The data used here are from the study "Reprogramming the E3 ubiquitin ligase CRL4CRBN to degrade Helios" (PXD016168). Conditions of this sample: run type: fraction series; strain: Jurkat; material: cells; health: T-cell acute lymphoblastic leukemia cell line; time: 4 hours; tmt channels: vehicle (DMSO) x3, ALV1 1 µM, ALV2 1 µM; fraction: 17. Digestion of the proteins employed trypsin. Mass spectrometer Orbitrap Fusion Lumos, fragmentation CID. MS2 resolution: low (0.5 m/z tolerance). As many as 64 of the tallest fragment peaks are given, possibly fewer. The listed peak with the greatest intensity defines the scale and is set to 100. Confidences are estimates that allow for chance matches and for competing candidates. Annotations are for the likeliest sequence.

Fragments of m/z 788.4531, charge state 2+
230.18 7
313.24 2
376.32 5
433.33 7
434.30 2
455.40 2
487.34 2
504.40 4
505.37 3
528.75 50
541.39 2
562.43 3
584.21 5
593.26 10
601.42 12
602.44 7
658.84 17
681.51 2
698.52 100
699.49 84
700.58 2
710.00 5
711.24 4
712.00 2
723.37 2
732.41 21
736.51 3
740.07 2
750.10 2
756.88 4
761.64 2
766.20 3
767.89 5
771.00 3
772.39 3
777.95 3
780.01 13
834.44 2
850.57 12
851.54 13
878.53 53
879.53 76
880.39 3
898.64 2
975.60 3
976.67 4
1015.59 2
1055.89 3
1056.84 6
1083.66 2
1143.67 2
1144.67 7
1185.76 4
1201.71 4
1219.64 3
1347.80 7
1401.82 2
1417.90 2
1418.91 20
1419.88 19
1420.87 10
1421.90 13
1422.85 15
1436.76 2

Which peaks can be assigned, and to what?
376.32	y1
433.33	y2
434.30	y2 iso1
487.34	y3-NH3
504.40	y3
528.75	y6++
593.26	y7++
601.42	y4
658.84	y8++
681.51	y5-NH3
698.52	y5
732.41	y9++
850.57	a5
878.53	b5
975.60	b6
1143.67	b8

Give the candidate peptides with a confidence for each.
#1 (ac)-AFMEK(tmt)PPAGK(tmt) (99%)

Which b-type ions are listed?
b5, b6 and b8.